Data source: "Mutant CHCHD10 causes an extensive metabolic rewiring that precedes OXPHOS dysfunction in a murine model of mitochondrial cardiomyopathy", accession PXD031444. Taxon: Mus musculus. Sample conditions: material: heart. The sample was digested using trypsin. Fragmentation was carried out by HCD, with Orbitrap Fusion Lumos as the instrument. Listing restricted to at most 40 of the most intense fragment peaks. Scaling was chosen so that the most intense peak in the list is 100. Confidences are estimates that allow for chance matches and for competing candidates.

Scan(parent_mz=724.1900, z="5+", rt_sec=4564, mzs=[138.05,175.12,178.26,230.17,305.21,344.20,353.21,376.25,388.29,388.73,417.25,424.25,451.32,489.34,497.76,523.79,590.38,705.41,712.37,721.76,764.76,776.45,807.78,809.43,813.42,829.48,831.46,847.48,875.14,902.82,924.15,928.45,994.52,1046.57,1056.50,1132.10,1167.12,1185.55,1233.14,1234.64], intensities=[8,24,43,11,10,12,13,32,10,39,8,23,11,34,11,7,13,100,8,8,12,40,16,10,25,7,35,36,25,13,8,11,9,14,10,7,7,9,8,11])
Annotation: 175.12 -> y1 +R | 417.25 -> y3 +LE | 712.37 -> y6 +SAH | 813.42 -> y7 +T | 928.45 -> y8 +D | 1056.50 -> y9 +Q | 1185.55 -> y10 +E | 809.43 -> y11++ +K(tmtpro) | 721.76 -> y13+++ +LK(tmtpro) | 764.76 -> y14+++ +E | 807.78 -> y15+++ +E | 831.46 -> y16+++ +A | 875.14 -> y17+++ +M | 924.15 -> y18+++ +M(ox) | 376.25 -> b1 +(tmtpro)-A | 489.34 -> b2 +I | 590.38 -> b3 +T | 705.41 -> b4 +D | 776.45 -> b5 +A | 847.48 -> b6 +A | 994.52 -> b7 +M(ox) | 829.48 -> b6-H2O | 305.21 -> whole tag
Possible peptides:
1. (tmtpro)-AITDAAM(ox)MAEELK(tmtpro)K(tmtpro)EQDTSAHLER - 0.95
Mods: a TMTpro tag on the N-terminus, oxidation on M7, a TMTpro tag on K13 and a TMTpro tag on K14 | Calculated monoisotopic mass: 3615.9058 Da | Backbone bonds with an ion: 19 of 23 | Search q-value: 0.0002